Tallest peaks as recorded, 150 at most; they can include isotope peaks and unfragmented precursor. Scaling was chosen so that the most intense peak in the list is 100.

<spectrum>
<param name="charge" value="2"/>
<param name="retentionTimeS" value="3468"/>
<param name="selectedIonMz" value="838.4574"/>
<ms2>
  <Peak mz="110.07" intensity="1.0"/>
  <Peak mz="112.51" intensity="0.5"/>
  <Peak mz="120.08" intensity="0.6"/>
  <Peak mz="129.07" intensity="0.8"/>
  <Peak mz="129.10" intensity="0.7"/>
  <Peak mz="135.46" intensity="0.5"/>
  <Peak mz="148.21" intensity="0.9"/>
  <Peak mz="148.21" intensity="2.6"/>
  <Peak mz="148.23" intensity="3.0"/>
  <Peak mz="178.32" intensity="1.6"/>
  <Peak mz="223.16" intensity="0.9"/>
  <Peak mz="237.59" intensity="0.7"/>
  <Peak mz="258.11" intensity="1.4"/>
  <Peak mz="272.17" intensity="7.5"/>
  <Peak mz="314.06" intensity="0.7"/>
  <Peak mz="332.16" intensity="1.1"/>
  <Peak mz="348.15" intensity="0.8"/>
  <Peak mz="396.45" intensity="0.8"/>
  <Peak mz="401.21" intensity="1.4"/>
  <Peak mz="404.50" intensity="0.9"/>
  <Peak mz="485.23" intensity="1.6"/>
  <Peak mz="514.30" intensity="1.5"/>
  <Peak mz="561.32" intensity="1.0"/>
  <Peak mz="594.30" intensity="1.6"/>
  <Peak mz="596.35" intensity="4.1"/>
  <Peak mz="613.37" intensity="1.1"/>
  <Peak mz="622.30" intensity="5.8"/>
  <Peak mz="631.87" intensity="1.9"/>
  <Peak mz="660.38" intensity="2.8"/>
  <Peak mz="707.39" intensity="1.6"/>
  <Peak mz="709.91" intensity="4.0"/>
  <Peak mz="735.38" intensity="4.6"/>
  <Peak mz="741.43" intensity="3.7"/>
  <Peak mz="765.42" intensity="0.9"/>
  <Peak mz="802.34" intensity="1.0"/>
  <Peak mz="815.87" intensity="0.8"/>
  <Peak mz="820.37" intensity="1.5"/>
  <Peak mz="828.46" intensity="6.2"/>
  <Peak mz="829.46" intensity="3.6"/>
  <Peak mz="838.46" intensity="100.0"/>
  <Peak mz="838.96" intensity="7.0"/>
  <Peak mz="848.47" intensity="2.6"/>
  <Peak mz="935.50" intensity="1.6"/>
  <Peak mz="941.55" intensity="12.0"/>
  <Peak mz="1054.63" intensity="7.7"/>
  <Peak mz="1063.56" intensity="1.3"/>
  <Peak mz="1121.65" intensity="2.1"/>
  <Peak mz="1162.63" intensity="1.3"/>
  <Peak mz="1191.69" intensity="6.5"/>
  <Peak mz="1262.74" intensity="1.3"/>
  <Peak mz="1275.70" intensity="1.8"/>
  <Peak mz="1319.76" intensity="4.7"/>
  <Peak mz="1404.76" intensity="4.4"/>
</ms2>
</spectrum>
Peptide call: GAEVGAHILSGAVIEPR 99%
Precursor error: -3.0 ppm | Bonds covered: 13 of 16 | Observed mass: 1674.900 Da | Order not fixed by the main ion series: G1-A2, G11-A12, P16-R17
Peak labels: y2 272.17; y3 401.21; y4 514.30; y5 613.37; y7 741.43; y8 828.46; y9 941.55; y10 1054.63; y11 1191.69; y11²⁺ 596.35; y12 1262.74; y12²⁺ 631.87; y13 1319.76; y13²⁺ 660.38; y14²⁺ 709.91; b2 129.07; b3 258.11; b6 485.23; b7 622.30; b8 735.38; b9 848.47; b10 935.50; b12 1063.56; b13 1162.63; b14 1275.70; b15 1404.76; y15-H2O²⁺ 765.42; a8 707.39; precursor²⁺ 838.46; Imm-H 110.07; precursor²⁺ 13C 838.96

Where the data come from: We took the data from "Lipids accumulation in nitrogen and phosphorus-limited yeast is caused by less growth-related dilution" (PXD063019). Species in the dataset: Yarrowia lipolytica and Rhodotorula toruloides. The sample: strain: IFO0880; material: cells; method: label-free data-dependent acquisition, Orbitrap Fusion Lumos. Digested with trypsin. The fragments were produced by HCD.